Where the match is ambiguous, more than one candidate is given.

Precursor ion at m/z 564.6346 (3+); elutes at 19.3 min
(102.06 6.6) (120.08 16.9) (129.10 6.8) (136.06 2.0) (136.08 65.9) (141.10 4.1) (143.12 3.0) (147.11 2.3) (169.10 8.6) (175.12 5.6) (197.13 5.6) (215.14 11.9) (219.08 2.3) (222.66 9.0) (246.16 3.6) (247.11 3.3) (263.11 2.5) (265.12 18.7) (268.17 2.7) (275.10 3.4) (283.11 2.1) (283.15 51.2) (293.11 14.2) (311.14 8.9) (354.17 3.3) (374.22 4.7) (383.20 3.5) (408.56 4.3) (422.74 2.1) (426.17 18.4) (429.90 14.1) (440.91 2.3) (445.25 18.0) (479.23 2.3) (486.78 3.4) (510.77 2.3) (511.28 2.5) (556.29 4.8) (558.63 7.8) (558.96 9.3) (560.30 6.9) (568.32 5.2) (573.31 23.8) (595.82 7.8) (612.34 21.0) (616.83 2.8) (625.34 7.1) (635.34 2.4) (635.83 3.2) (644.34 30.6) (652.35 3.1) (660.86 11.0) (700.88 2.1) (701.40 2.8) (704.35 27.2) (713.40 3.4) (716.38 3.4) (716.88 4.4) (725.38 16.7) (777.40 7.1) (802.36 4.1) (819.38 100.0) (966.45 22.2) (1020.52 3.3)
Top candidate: ELEANYKVEGDLRR
P(correct): 99%
Mods: none
Theoretical neutral mass: 1690.8638 Da
Error: +10.7 ppm
Share of listed intensity explained: 26%
Cleavages seen: 8 of 13
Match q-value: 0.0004
Order not shown by the fragments: E1-L2, V8-D11, L12-R13
Annotated peaks: 102.06 a1; 136.08 immonium Y; 175.12 y1; 215.14 a2; 222.66 y3²⁺; 354.17 b3-H2O; 422.74 y7²⁺; 440.91 y11³⁺; 486.78 y8²⁺; 558.63 precursor-H2O³⁺; 558.96 precursor-NH3³⁺; 568.32 y9²⁺; 616.83 y10-NH3²⁺; 625.34 y10²⁺; 652.35 y11-NH3²⁺; 660.86 y11²⁺; 716.38 y12-H2O²⁺; 716.88 y12-NH3²⁺; 725.38 y12²⁺

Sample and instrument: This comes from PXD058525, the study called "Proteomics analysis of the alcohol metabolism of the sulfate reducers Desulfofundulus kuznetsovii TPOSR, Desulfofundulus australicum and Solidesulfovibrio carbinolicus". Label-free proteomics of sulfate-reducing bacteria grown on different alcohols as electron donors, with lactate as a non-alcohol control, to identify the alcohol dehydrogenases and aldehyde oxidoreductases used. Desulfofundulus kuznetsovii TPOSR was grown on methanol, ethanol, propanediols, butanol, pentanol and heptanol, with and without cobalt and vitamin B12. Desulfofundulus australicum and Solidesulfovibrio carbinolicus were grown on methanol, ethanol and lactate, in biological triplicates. Recorded for this sample: material: cells; genotype: wild type; treatment: electron donor: ethanol; dose: 20 mM; medium: sulfate basal medium with cobalt and vitamin B12; time: mid-exponential phase. Proteins were digested with trypsin. Which instrument and fragmentation? Orbitrap Exploris 480 and HCD.